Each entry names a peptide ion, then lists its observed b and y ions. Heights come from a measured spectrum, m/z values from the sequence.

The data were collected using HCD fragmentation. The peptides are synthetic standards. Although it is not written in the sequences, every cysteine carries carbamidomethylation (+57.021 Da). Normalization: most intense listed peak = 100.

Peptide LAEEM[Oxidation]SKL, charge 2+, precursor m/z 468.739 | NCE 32
132.1019	25 = y1
185.1284	73 = b2
260.1969	25 = y2
314.1711	8 = b3
347.2289	21 = y3
494.2643	31 = y4
623.3069	32 = y5
752.3495	87 = y6
805.3760	10 = b7
823.3866	100 = y7

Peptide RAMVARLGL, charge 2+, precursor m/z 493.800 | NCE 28
132.1019	21 = y1
189.1234	48 = y2
302.2074	14 = y3
343.2000	76 = b6 2+
399.7420	8 = b7 2+
428.2527	21 = b8 2+
458.2544	20 = b4
529.2915	19 = b5
628.4141	24 = y6
759.4545	72 = y7
830.4917	100 = y8

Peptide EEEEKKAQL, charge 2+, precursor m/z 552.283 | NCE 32
132.1019	17 = y1
259.0925	70 = b2
260.1605	14 = y2
294.1974	2 = y5 2+
331.1976	4 = y3
358.7187	8 = y6 2+
387.1874	4 = b6 2+
388.1351	10 = b3
422.7060	9 = b7 2+
423.2400	28 = y7 2+
459.2926	45 = y4
486.7353	100 = b8 2+
487.7613	33 = y8 2+
517.1777	5 = b4
587.3875	52 = y5
645.2726	3 = b5
716.4301	44 = y6
773.3676	10 = b6
844.4047	16 = b7
845.4727	65 = y7
972.4633	9 = b8
974.5153	3 = y8

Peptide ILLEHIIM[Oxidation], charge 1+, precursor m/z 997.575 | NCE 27
166.0532	2 = y1
227.1754	3 = b2
279.1373	3 = y2
340.2595	2 = b3
392.2214	2 = y3
469.3021	3 = b4
529.2803	24 = y4
606.3610	72 = b5
658.3229	7 = y5
719.4450	100 = b6
771.4069	6 = y6
832.5291	43 = b7
884.4910	1 = y7

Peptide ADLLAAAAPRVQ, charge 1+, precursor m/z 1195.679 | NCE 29
300.1554	3 = b3
413.2395	2 = b4
484.2766	4 = b5
499.2987	10 = y4
555.3137	7 = b6
570.3358	3 = y5
626.3508	11 = b7
641.3729	3 = y6
697.3879	8 = b8
712.4100	3 = y7
783.4471	2 = y8
896.5312	2 = y9
950.5418	9 = b10
1009.6153	100 = y10
1049.6102	15 = b11

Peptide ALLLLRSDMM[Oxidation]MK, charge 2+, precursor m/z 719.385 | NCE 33
147.1128	65 = y1
185.1284	67 = b2
278.1533	61 = y2
298.2125	60 = b3
411.2966	20 = b4
425.1887	17 = y3
441.7740	6 = b8 2+
507.2943	6 = b9 2+
514.2403	3 = y8 2+
524.3807	3 = b5
556.2292	34 = y4
570.7823	11 = y9 2+
580.8120	4 = b10 2+
627.3243	30 = y10 2+
671.2561	3 = y5
680.4818	11 = b6
683.8664	11 = y11 2+
758.2881	10 = y6
767.5138	3 = b7
882.5407	100 = b8
914.3893	11 = y7
1013.5812	50 = b9
1027.4733	18 = y8
1140.5574	20 = y9
1160.6166	40 = b10
1253.6415	15 = y10
1291.6571	17 = b11

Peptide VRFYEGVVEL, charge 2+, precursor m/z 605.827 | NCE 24
132.1019	13 = y1
256.1768	1 = b2
261.1445	20 = y2
360.2129	11 = y3
376.6899	1 = b6 2+
426.2242	17 = b7 2+
475.7584	15 = b8 2+
540.2797	13 = b9 2+
566.3085	2 = b4
695.3511	7 = b5
752.3726	11 = b6
851.4410	85 = b7
950.5094	100 = b8
1079.5520	33 = b9

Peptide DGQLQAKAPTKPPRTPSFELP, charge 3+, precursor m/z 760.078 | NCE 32
116.0706	100 = y1
173.0557	3 = b2
229.1547	18 = y2
301.1143	30 = b3
414.1983	11 = b4
542.2569	5 = b5
570.8060	1 = y10 2+
613.2940	10 = b6
618.3408	2 = b12 2+
733.9037	1 = y13 2+
741.3890	3 = b7
812.4261	21 = b8
868.9883	1 = y16 2+
887.4839	3 = b17 2+
909.4789	2 = b9
933.0176	7 = y17 2+
961.0181	6 = b18 2+
989.5596	1 = y18 2+
1010.5266	3 = b10
1025.5394	61 = b19 2+
1043.5520	3 = y9
1082.0814	18 = b20 2+
1138.6215	3 = b11
1140.6047	7 = y10

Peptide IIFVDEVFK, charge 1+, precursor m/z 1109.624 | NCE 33
147.1128	10 = y1
227.1754	76 = b2
294.1812	49 = y2
374.2438	100 = b3
393.2496	31 = y3
473.3122	23 = b4
522.2922	51 = y4
588.3392	37 = b5
637.3192	52 = y5
717.3818	77 = b6
736.3876	24 = y6
816.4502	23 = b7
883.4560	52 = y7
963.5186	6 = b8
996.5400	7 = y8